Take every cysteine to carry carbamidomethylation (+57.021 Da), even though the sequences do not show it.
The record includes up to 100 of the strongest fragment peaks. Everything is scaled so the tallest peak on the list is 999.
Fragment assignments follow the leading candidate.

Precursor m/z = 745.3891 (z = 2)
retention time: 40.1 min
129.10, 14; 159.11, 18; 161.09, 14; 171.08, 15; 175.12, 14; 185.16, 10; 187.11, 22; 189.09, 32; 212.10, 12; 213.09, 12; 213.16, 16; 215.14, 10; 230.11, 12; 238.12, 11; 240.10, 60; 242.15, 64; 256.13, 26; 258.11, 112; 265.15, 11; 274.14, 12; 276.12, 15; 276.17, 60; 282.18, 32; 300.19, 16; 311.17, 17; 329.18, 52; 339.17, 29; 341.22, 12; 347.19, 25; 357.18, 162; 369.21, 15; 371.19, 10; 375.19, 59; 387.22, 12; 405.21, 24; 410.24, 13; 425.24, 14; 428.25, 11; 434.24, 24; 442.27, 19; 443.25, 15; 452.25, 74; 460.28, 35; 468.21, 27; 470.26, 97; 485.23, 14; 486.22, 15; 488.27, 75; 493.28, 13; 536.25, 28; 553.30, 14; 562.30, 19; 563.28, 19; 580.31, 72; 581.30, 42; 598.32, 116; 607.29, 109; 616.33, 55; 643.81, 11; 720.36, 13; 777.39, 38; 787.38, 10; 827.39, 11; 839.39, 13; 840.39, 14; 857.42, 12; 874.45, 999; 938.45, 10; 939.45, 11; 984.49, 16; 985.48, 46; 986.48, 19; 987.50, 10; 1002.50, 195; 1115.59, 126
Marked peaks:
- 175.12: y_1
- 276.17: y_2
- 405.21: y_3
- 536.25: y_4
- 607.29: y_5
- 720.36: y_6
- 777.39: y_7
- 874.45: y_8
- 1002.50: y_9
- 1115.59: y_10
- 189.09: b_2
- 276.12: b_3
- 375.19: b_4
- 488.27: b_5
- 616.33: b_6
- 857.42: y_8-NH3
- 984.49: y_9-H2O
- 985.48: y_9-NH3
- 171.08: b_2-H2O
- 258.11: b_3-H2O
- 357.18: b_4-H2O
- 470.26: b_5-H2O
- 598.32: b_6-H2O
- 161.09: a_2
- 347.19: a_4
- 460.28: a_5
- 159.11: internal-SV-CO
- 185.16: internal-VL-CO
- 187.11: internal-SV
- 213.16: internal-VL
- 242.15: internal-LQ
- 256.13: internal-SSV-H2O
- 274.14: internal-SSV
- 282.18: internal-SVL-H2O
- 300.19: internal-SVL
- 341.22: internal-VLQ
- 387.22: internal-SSVL
- 428.25: internal-SVLQ
Candidate sequences:
1) TSSVLQPGIAMETR [99%]
Monoisotopic mass: 1488.7606 Da
Mass error: +2.0 ppm
Explained intensity: 78%
From protein: Cyclic nucleotide-gated channel alpha-3 (CNGA3, Q16281)
Protein positions: 42-55
Protein's organism: Homo sapiens
Precursor neutral mass: 1488.764 Da
Residues whose order the peaks leave open: T1-S2

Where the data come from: The sample originates from Homo sapiens. Acquired with HCD fragmentation.